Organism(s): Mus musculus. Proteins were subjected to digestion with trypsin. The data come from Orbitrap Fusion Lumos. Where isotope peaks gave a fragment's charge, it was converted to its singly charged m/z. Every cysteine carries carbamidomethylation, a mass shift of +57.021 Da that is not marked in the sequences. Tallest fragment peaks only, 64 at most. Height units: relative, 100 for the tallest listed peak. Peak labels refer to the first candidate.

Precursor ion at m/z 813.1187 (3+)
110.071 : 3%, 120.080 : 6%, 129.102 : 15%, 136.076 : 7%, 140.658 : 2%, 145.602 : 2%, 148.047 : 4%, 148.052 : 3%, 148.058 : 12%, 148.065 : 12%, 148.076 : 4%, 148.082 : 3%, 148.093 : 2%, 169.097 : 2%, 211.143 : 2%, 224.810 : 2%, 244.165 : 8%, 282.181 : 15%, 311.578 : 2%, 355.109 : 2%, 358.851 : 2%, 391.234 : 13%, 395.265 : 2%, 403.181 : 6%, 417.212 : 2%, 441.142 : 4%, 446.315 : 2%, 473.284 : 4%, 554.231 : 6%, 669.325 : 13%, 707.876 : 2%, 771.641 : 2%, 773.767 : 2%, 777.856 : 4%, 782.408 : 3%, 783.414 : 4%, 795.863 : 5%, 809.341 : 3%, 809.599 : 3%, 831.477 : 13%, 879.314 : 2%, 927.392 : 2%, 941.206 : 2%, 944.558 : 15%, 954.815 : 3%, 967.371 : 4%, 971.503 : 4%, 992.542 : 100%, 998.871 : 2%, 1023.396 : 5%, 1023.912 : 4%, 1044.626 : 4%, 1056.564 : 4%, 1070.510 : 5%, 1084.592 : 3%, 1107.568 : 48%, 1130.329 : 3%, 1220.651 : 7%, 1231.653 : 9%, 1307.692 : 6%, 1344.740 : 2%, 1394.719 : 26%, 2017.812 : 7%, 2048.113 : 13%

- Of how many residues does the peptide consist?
  It has 21 residues.

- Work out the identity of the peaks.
  992.54 y8, 1107.57 y9, 1394.72 y12, 944.56 b8, 129.10 y1-18, 831.48 b7, 669.33 y5, 391.23 b3, 244.17 y2, 1220.65 y10, 136.08 immonium Y, 120.08 immonium F, 1307.69 y11, 403.18 internal SSLD, 782.41 y6, 211.14 b2-17

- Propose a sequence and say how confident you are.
  VKYPPVFLVSSLDPLLYDFPK (99%)

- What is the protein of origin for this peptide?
  Immunity-related GTPase family M protein 1 (Irgm1, Q60766), residues 223 to 243; the same sequence is also encoded elsewhere (other genes: 1).

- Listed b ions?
  b3, b7 and b8.

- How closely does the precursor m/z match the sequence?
  From the calculated m/z, 813.1188, an error of -0.1 ppm follows.